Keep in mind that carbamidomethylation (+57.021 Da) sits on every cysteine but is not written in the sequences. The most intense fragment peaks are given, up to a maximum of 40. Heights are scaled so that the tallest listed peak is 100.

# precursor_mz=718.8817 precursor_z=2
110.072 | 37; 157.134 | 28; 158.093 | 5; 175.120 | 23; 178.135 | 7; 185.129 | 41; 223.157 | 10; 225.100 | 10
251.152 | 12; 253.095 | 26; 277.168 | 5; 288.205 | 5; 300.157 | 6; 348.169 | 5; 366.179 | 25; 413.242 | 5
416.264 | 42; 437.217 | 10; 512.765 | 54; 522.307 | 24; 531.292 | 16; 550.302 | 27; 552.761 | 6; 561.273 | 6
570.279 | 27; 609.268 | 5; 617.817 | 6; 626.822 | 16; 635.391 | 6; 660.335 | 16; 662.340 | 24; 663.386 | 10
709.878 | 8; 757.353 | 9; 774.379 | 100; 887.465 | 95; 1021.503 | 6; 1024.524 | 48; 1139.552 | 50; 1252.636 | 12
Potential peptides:
  LAIDHLNEDQLR	99%
Modifications: none
Chemical formula: C61H101N19O21
Calculated monoisotopic mass: 1435.7419 Da
Share of listed intensity explained: 97%
From protein: Troponin T, cardiac muscle (TNNT2, P45379)
Protein positions: 229-240
Organism: Homo sapiens
Observed mass: 1435.749 Da
Explained peaks: 774.379 -> y6 | 887.465 -> y7 | 512.765 -> y8^2 | 1139.552 -> y9 | 1024.524 -> y8 | 416.264 -> y3 | 185.129 -> b2 | 110.072 -> immonium H | 157.134 -> a2 | 570.279 -> y9^2 | 550.302 -> b5 | 253.095 -> internal DH | 366.179 -> internal IDH | 662.340 -> y11^2 | 522.307 -> a5 | 175.120 -> y1 | 531.292 -> y4 | 626.822 -> y10^2 | 660.335 -> y5 | 251.152 -> internal HL | 1252.636 -> y10 | 663.386 -> b6 | 437.217 -> internal AIDH | 225.100 -> internal DH-CO | 223.157 -> internal HL-CO | 757.353 -> y6-NH3 | 709.878 -> p-H2O^2 | 561.273 -> y9-H2O^2 | 1021.503 -> b9 | 617.817 -> y10-H2O^2 | 300.157 -> internal AID | 635.391 -> a6 | 158.093 -> y1-NH3 | 413.242 -> b4 | 288.205 -> y2

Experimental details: Taxon: Homo sapiens. Recorded for this sample: clinical group: histologically normal; time: adult; material: heart; extract: basic reversed-phase peptide fractionation; method: basic reversed-phase fractionation, LTQ Orbitrap Velos; fraction: 14. Precursor fragmentation: HCD.